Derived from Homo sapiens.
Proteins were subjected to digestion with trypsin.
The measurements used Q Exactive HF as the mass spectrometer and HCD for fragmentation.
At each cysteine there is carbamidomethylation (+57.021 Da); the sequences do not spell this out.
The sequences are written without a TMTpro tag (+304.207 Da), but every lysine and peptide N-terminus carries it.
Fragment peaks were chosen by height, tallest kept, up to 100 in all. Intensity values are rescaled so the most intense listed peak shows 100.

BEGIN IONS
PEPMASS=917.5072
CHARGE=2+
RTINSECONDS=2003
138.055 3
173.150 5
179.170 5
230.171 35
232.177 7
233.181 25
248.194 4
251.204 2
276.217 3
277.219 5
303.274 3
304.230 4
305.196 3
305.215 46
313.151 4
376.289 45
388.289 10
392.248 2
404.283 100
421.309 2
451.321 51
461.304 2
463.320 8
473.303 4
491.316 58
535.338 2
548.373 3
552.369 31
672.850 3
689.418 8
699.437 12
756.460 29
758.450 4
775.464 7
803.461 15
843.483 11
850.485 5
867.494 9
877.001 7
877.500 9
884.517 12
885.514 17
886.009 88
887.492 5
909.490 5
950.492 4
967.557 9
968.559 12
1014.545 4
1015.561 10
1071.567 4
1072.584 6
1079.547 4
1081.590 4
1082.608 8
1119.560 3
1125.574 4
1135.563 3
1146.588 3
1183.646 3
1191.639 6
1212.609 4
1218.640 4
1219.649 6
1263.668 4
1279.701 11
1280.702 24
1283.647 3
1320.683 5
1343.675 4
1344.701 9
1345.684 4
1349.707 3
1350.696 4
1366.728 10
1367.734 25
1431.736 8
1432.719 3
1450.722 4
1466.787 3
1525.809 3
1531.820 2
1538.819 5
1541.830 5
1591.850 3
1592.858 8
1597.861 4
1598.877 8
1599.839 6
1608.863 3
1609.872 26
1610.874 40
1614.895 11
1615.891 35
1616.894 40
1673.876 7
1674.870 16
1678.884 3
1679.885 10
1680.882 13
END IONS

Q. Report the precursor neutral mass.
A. Neutral mass: 1833.000 Da; formula: (m/z − 1.00728) × 2.

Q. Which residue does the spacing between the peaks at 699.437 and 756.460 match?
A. A difference of 57.023 is observed; it matches glycine (G), residue mass 57.021.

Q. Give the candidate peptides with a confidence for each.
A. VSPTNM[Oxidation]QGFTK - 99%

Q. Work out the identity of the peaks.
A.
451.321: y1 +K
552.369: y2 +T
699.437: y3 +F
756.460: y4 +G
884.517: y5 +Q
404.283: b1 +V
491.316: b2 +S
689.418: b4 +PT
803.461: b5 +N
950.492: b6 +M[Oxidation]
535.338: y2-NH3
867.494: y5-NH3
967.557: y6-CH4SO
1279.701: y9-CH4SO
1366.728: y10-CH4SO
473.303: b2-H2O
1218.640: b9-CH4SO
376.289: a1
463.320: a2
775.464: a5
313.151: int. PTN
305.215: intact tag

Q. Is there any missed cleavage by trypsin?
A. None were missed.

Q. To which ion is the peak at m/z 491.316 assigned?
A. mz=491.316; ion=b2; description=the first 2 residues (VS), charge 1+

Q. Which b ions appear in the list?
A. b1, b2, b4, b5 and b6.

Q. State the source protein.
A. Histone deacetylase 3 (HDAC3, O15379), residues 73 to 83.